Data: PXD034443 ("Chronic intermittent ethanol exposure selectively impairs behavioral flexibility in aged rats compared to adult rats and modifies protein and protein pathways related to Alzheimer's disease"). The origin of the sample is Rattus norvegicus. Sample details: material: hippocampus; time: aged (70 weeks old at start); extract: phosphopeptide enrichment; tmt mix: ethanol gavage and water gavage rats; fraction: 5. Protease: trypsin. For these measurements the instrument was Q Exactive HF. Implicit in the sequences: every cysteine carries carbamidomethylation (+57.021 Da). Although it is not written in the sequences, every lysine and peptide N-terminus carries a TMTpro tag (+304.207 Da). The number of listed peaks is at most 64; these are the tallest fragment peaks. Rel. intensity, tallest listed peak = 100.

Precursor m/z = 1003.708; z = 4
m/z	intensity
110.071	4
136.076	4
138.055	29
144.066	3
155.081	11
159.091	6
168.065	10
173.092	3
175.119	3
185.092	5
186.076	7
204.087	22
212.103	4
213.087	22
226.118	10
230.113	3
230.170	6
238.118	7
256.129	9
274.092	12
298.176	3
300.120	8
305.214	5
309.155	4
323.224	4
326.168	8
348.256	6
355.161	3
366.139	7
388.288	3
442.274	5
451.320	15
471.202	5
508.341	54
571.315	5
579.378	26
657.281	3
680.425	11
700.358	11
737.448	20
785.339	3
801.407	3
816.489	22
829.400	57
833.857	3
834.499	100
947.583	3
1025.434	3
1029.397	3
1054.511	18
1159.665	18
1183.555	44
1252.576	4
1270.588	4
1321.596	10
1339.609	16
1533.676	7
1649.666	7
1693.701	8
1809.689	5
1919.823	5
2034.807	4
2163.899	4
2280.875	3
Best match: HEEEPQESS(ph)PDCPQMNWQTASPDLPGTAGK (prob. 0.98)
Bond coverage: 18 of 29; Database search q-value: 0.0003; Species: Rattus norvegicus; Neutral mass: 4010.803 Da; Residues whose order the peaks leave open: P5-Q6, S9-D11, P13-Q14, M15-S21, P22-D23
Fragment annotation:
- y6+, 834.499
- b4+, 829.400
- y2+, 508.341
- b7+, 1183.555
- y3+, 579.378
- int(PD), 213.087
- y6-H2O+, 816.489
- y5+, 737.448
- b6+, 1054.511
- y9+, 1159.665
- b9-H3PO4+, 1339.609
- y1+, 451.320
- y4+, 680.425
- b3+, 700.358
- int(PG), 155.081
- int(PQ), 226.118
- int(ASP), 256.129
- int(SPD), 300.120
- b11+, 1649.666
- int(ASP-H2O), 238.118
- Imm-W, 159.091
- tag ion, 305.214
- b1+, 442.274
- b2+, 571.315
- int(SP), 185.092
- b12+, 1809.689
- int(PQMN), 471.202
- b8+, 1270.588
- Imm-H, 110.071
- b8-H2O+, 1252.576
- b14+, 2034.807
- int(QT-H2O), 212.103
- y7+, 947.583
- int(PQMNW), 657.281
- int(QT), 230.113
- int(EPQ), 355.161
- int(TA), 173.092
- a4+, 801.407
- int(PQMNWQ), 785.339